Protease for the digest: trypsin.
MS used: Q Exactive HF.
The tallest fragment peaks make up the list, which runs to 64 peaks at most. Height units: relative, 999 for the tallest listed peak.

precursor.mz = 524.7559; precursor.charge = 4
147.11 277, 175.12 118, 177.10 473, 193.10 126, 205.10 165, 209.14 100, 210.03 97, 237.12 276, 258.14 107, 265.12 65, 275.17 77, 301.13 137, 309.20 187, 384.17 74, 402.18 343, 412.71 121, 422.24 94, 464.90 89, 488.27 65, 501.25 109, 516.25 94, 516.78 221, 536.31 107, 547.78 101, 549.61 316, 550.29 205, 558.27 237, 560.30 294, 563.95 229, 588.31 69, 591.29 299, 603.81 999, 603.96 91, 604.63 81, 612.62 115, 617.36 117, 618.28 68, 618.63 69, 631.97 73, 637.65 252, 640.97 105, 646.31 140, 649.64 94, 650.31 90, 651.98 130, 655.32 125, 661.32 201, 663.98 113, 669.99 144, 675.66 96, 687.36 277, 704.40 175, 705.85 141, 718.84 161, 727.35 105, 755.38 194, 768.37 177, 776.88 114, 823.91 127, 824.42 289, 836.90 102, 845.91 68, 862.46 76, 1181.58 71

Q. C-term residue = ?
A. It is lysine (K).

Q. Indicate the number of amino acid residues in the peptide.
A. Its length is 18 residues.

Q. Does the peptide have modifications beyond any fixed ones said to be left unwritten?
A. Yes, citrullination on R8.

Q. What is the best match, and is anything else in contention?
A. AATYHVDR(cit)SGNVHHQFQK
Confidence: fairly confident, 90%
Also possible: -

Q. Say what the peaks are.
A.
mz,ion
147.11,y1
258.14,y2-NH3
275.17,y2
384.17,int(TYH-H2O)
402.18,int(TYH)
412.71,y6++
422.24,y3
501.25,int(TYHV)
547.78,y9++
563.95,y14+++
591.29,y10++
651.98,y16+++
661.32,y11-NH3++
675.66,y17+++
687.36,y5
718.84,y12-NH3++
727.35,y12++
768.37,y13-NH3++
776.88,y13++
824.42,y6
836.90,y14-NH3++
1181.58,y10

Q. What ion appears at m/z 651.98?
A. Assignment for m/z 651.98: y16+++, i.e. the last 16 residues (TYHVDRSGNVHHQFQK), charge 3+.

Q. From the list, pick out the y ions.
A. y1, y2, y3, y5, y6, y9, y10, y12, y13, y14, y16 and y17.

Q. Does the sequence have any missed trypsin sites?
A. It has none.